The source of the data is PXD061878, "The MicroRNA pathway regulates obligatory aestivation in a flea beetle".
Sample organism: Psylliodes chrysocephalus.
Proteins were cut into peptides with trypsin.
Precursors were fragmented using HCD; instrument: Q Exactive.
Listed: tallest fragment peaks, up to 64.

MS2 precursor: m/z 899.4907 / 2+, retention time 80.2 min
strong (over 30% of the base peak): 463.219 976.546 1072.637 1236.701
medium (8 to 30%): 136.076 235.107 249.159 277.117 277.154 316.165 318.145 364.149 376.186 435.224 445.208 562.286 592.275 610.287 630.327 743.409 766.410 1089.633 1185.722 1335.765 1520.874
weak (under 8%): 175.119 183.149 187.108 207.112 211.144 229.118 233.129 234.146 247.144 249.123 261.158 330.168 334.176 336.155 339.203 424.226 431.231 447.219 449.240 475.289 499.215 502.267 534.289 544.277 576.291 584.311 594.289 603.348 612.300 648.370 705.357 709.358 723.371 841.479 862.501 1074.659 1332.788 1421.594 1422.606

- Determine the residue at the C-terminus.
  Lysine, K.

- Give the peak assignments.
  976.55	y8
463.22	b4
1236.70	y10
1089.63	y9
249.16	IY-CO internal
364.15	SFE internal
277.12	FE internal
136.08	imm(Y)
376.19	FEV internal
630.33	PIYQQ internal
316.17	b3-H2O
445.21	b4-H2O
743.41	PIYQQI internal
277.15	IY internal
766.41	y6
1335.77	y11
235.11	SF internal
562.29	b5
435.22	a4
475.29	y4
502.27	PIYQ internal
709.36	b6
603.35	y5
249.12	FE-CO internal
247.14	VF internal
261.16	FL internal
334.18	b3
207.11	SF-CO internal
211.14	LP internal
229.12	EV internal
183.15	LP-CO internal
544.28	b5-H2O
187.11	b2
234.15	y2
534.29	a5

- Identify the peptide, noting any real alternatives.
  VSFEVFLPIYQQISK, probability 99%

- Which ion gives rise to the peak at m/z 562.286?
  Peak m/z 562.286 -> b5: the first 5 residues (VSFEV), charge 1+.